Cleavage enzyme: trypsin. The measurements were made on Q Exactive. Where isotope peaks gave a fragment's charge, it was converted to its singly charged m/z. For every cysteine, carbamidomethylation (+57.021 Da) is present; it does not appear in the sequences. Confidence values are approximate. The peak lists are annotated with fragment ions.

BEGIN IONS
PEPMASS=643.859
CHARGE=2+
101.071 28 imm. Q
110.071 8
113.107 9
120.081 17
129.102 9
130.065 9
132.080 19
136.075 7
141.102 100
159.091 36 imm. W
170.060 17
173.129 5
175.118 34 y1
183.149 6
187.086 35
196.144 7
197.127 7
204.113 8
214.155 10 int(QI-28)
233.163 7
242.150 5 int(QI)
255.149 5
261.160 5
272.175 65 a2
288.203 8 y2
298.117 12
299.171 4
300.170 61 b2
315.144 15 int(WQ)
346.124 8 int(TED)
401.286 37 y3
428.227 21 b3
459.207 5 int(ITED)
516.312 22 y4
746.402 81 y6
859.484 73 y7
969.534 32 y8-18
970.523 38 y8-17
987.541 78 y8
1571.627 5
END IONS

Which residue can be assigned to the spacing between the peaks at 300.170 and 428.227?
Observed difference: 128.057. Matching residue: glutamine (Q). Residue mass: 128.059.

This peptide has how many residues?
10 residues in total.

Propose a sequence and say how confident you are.
LWQITEDLLR - firm

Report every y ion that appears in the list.
y1, y2, y3, y4, y6, y7 and y8.